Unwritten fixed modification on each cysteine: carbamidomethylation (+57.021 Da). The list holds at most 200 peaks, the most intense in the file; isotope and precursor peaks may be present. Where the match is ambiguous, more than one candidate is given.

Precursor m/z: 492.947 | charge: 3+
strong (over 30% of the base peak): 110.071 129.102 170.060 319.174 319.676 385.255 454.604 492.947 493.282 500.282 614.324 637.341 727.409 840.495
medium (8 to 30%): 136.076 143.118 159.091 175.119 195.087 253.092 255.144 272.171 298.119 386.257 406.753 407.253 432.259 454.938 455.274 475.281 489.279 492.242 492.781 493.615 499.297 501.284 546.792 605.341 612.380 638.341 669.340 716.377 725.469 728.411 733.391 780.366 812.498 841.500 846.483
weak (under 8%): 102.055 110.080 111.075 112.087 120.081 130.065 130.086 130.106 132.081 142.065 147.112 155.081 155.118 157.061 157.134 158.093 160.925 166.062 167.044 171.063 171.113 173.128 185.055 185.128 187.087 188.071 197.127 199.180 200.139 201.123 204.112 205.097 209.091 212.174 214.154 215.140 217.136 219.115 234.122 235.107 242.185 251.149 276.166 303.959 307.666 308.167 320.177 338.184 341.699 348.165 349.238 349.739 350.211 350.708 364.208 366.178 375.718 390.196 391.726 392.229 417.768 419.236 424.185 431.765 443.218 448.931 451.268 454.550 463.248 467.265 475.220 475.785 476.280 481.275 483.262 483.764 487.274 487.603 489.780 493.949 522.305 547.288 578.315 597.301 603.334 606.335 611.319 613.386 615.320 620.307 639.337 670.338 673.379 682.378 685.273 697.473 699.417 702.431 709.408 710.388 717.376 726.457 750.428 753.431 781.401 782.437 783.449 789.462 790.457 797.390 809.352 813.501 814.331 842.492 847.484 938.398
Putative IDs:
#1 DKRVDLIHDLPR (99%)
Matched intensity: 61%; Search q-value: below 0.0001; Taxon: Mus musculus; Neutral mass: 1475.819 Da; Order taken from the database: K2-V4
Fragment ions: 319.174 is y5++ | 110.071 is immonium H | 637.341 is y5 | 500.282 is y4 | 492.947 is precursor+++ | 385.255 is y3 | 493.282 is precursor+++ isotope | 454.604 is y11+++ | 727.409 is b6 | 840.495 is b7 | 614.324 is b5 | 319.676 is y5++ isotope | 454.938 is y11+++ isotope | 175.119 is y1 | 638.341 is y5 isotope | 272.171 is y2 | 501.284 is y4 isotope | 812.498 is a7 | 846.483 is y7-NH3 | 841.500 is b7 isotope | 493.615 is precursor+++ 2nd isotope | 499.297 is b4 | 255.144 is y2-NH3 | 728.411 is b6 isotope | 455.274 is y11+++ 2nd isotope | 253.092 is internal-HD | 489.279 is b8++ | 432.259 is y7++ | 733.391 is y6-NH3 | 546.792 is b9++ | 386.257 is y3 isotope | 493.949 is precursor+++ 3rd isotope | 710.388 is b6-NH3 | 847.484 is y7-NH3 isotope | 366.178 is internal-IHD | 364.208 is b6++ | 489.780 is b8++ isotope | 813.501 is a7 isotope | 320.177 is y5++ 2nd isotope | 547.288 is b9++ isotope | 375.718 is y6++ | 750.428 is y6 | 487.274 is precursor-NH3+++ | 112.087 is immonium R-NH3 | 603.334 is b10++ | 111.075 is immonium H isotope | 699.417 is a6 | 251.149 is internal-IH | 307.666 is b5++ | 597.301 is b5-NH3 | 158.093 is y1-NH3

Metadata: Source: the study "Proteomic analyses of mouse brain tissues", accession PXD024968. The sample material stems from Mus musculus. Tissue proteins run briefly into an SDS-PAGE gel, single band excised, trypsin digested; label-free shotgun LC-MS/MS on a Q Exactive HF; Mascot search against mouse SwissProt. Protease used: trypsin. Note that the data were acquired on Q Exactive HF with HCD fragmentation.